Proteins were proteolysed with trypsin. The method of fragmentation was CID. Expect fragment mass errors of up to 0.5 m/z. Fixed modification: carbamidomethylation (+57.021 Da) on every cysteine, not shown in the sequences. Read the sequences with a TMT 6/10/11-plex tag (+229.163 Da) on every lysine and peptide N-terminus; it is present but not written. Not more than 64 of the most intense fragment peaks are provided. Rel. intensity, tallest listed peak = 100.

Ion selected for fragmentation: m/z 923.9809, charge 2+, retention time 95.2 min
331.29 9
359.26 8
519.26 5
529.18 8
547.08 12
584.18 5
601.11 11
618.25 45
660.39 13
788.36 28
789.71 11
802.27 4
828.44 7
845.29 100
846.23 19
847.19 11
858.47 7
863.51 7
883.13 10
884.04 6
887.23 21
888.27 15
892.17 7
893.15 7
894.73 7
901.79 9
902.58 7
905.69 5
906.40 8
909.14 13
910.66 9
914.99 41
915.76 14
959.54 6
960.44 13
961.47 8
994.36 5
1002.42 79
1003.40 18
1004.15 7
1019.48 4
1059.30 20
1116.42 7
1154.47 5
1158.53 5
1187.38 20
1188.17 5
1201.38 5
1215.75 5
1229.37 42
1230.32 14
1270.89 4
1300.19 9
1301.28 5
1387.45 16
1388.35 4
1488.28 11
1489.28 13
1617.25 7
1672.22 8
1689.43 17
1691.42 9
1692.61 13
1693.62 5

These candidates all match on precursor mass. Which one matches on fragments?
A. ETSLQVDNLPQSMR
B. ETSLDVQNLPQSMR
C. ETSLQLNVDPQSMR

Choice A (ETSLQVDNLPQSMR).

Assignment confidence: very strong, 99%
Peak assignments:
y5 618.25
y7 845.29
y8 960.44
y9 1059.30
y10 1187.38
y12 1387.45
b1 359.26
b3 547.08
b4 660.39
b5 788.36
b6 887.23
b7 1002.42
b8 1116.42
b9 1229.37
y5-NH3 601.11
b3-H2O 529.18
a1 331.29
a3 519.26
precursor-H2O²⁺ 914.99
y7 isotope 846.23
b6 isotope 888.27
y8 isotope 961.47
b7 isotope 1003.40
b9 isotope 1230.32
y12 isotope 1388.35